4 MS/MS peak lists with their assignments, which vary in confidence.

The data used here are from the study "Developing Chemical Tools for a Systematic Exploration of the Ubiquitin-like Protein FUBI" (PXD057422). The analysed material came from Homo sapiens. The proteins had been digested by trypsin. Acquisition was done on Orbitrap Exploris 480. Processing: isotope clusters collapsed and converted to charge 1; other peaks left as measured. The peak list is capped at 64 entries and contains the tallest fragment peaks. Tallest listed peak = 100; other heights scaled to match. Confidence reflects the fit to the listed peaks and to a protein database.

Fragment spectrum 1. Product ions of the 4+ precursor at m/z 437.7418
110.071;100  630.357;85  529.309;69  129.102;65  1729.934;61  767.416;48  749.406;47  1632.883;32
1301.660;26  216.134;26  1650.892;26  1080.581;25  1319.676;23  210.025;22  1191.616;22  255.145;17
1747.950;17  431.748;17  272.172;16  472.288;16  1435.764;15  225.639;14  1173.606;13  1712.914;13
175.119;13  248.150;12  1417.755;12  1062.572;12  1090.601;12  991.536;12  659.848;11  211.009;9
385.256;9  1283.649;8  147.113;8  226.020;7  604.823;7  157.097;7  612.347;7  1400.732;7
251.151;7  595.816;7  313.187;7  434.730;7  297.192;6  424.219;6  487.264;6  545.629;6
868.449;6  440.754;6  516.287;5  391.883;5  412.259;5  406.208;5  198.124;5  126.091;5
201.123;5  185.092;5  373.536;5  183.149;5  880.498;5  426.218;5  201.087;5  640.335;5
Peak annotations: {"y1 +R": 175.119, "y2 +P": 272.172, "y3 +L": 385.256, "y4 +S": 472.288, "y5 +G": 529.309, "y6 +T": 630.357, "y7 +H": 767.416, "y8 +L": 880.498, "y8²⁺": 440.754, "y10 +AE": 1080.581, "y11²⁺ +Q": 604.823, "y13 +VQ": 1435.764, "y15 +SK": 1650.892, "b2 +PS": 185.092, "b3 +K": 313.187, "b3²⁺": 157.097, "b4 +V": 412.259, "b8": 868.449, "b8²⁺": 434.730, "b10³⁺ +LH": 373.536, "y2-NH3": 255.145, "y6-H2O": 612.347, "y7-H2O": 749.406, "y8-H2O²⁺": 431.748, "y9-H2O": 991.536, "y10-H2O": 1062.572, "y11-NH3": 1191.616, "y11-H2O²⁺": 595.816, "y12-NH3": 1319.676, "y12-H2O²⁺": 659.848, "y13-H2O": 1417.755, "y15-H2O": 1632.883, "b8-NH3²⁺": 426.218, "parent": 1747.950, "internal SK-H2O": 198.124, "internal AE": 201.087, "internal SL": 201.123, "internal SK": 216.134, "internal LH": 251.151, "immonium H": 110.071}
First choice: PSKVQQAELHTGSLPR
Assignment confidence: firm, 99%
Bond coverage: 14 of 15 | Protein match: Acetyl-CoA carboxylase 1 (ACACA, Q13085)

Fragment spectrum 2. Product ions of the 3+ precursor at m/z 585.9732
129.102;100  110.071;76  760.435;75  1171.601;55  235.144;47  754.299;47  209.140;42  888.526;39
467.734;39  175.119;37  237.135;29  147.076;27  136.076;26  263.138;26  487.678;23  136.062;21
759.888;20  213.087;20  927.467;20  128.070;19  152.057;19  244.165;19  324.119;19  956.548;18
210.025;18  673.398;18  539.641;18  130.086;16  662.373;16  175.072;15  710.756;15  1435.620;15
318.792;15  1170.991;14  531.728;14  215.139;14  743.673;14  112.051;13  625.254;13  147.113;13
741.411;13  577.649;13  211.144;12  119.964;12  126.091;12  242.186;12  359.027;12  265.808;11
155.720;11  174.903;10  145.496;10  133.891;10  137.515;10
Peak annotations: {"y1 +R": 175.119, "y6": 673.398, "y7 +S": 760.435, "y8 +K": 888.526, "y14²⁺": 759.888, "b2 +HV": 237.135, "b6": 625.254, "b7 +E": 754.299, "a2": 209.140, "immonium H": 110.071}
First choice: HVDSEGEIKSGQLSLR via the M+1 peak
Assignment confidence: good, 90%
Bond coverage: 7 of 15 | Protein match: Biotin--protein ligase (HLCS, P50747)

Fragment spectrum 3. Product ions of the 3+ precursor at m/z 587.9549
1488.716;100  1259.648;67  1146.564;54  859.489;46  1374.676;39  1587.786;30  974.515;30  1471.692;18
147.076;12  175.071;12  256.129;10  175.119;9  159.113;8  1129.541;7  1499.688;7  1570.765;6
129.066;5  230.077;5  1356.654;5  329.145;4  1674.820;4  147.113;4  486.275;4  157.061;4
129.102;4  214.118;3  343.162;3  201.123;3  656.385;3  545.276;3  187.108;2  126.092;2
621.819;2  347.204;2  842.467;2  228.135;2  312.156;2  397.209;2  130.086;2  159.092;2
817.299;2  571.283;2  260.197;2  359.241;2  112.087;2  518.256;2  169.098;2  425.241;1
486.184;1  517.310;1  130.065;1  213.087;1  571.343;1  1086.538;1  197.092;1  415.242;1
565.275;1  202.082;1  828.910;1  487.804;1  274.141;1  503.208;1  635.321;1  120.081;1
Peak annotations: nothing assigned
First choice: no confident match

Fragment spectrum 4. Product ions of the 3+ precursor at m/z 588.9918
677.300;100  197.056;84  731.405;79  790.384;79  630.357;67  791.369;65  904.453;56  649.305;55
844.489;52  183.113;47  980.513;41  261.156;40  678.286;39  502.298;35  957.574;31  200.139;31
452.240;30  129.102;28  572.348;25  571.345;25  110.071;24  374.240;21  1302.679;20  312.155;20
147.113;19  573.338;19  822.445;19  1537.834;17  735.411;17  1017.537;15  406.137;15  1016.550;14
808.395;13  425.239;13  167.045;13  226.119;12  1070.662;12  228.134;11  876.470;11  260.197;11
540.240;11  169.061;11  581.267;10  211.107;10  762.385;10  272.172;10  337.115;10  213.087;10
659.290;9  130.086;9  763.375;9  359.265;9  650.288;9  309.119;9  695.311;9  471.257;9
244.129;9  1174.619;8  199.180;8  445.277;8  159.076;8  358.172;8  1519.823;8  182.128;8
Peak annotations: {"y1 +K": 147.113, "y2 +N": 261.156, "y3 +L": 374.240, "y4 +A": 445.277, "y5 +G": 502.298, "y6 +A": 573.338, "y7 +G": 630.357, "y8 +T": 731.405, "y9 +L": 844.489, "y10 +I": 957.574, "y11 +L": 1070.662, "y15": 1537.834, "b2 +QV": 228.134, "b6": 695.311, "b7 +L": 808.395, "y1-H2O": 129.102, "y1-NH3": 130.086, "y2-NH3": 244.129, "y15-H2O": 1519.823, "b2-NH3": 211.107, "b5-H2O": 540.240, "b6-H2O": 677.300, "b6-NH3": 678.286, "b7-H2O": 790.384, "b7-NH3": 791.369, "b8-NH3": 904.453, "b8-H2O²⁺": 452.240, "b9-H2O": 1016.550, "b9-NH3": 1017.537, "b11-H2O": 1174.619, "b13-H2O": 1302.679, "a2": 200.139, "internal TG": 159.076, "immonium H": 110.071}
First choice: QVENSHLILTGAGALNK
Assignment confidence: firm, 99%
Bond coverage: 12 of 16 | Protein match: Acetyl-CoA carboxylase 1 (ACACA, Q13085)